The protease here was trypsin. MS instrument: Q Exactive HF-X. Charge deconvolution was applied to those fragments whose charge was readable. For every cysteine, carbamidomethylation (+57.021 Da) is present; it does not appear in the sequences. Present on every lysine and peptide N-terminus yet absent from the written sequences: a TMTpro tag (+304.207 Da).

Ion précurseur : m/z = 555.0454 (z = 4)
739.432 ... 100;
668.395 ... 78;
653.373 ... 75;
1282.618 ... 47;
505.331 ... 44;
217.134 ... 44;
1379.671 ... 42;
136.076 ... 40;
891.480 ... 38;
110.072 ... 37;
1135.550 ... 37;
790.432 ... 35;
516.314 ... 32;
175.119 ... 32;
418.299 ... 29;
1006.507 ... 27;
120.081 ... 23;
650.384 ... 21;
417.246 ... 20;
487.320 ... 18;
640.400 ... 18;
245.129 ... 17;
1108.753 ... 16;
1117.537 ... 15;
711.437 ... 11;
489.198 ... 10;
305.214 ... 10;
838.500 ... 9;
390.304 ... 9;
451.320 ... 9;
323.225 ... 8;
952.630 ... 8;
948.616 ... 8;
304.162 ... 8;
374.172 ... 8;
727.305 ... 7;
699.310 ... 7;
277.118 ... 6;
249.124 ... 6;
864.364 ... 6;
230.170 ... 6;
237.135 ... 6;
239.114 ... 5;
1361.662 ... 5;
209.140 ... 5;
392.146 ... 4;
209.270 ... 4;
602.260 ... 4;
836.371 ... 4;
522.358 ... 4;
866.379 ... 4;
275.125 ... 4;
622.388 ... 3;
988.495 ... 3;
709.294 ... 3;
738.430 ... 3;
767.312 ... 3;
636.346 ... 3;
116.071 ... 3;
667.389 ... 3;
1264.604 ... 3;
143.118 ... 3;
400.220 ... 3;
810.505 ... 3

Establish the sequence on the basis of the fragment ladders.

The precursor sits at m/z 555.0454 with charge 4+, so the neutral mass is 2216.152 Da.

The y ions, taken from the C-terminus, build up from water plus a proton (19.018):
y1 175.119: +156.101 = R
y2 304.162: +129.043 = E
y3 417.246: +113.084 = L/I
y4 516.314: +99.068 = V
y5 653.373: +137.059 = H
y6 790.432: +137.059 = H
y7 891.480: +101.048 = T
y8 1006.507: +115.027 = D
y9 1135.550: +129.043 = E
y10 1282.618: +147.068 = F
y11 1379.671: +97.053 = P
The whole peptide (MH+) lies 837.49 above the last y ion, matching an unread stretch

From a start of one proton (1.007), the b ions read from the N-terminal end:
b1 418.299: +417.292 = L/I with the terminal +304.21
b2 505.331: +87.032 = S
b3 668.395: +163.064 = Y
b4 739.432: +71.037 = A
b5 838.500: +99.068 = V

Match = ISYAVPFEDTHHVLER, mass (calc.) = 2216.155 Da. The steps do not tell L from I, so the letters chosen there are not shown by the ladders.

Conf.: very strong
Peak assignments: 110.072 imm H; 120.081 imm F; 136.076 imm Y; 175.119 y1; 209.140 int. HV-28; 217.134 int. PF-28; 237.135 int. HV; 239.114 int. TH; 245.129 int. PF; 249.124 int. FE-28; 275.125 int. HH; 277.118 int. FE; 304.162 y2; 305.214 tag ion; 374.172 int. PFE; 390.304 a1; 392.146 int. FED; 400.220 y3-17; 417.246 y3; 418.299 b1; 487.320 b2-18; 489.198 int. PFED; 505.331 b2; 516.314 y4; 636.346 y5-17; 640.400 a3; 650.384 b3-18; 653.373 y5; 668.395 b3; 711.437 a4; 727.305 int. PFEDTH; 739.432 b4; 790.432 y6; 810.505 a5; 838.500 b5; 891.480 y7; 988.495 y8-18; 1006.507 y8; 1117.537 y9-18; 1135.550 y9; 1264.604 y10-18; 1282.618 y10; 1361.662 y11-18; 1379.671 y11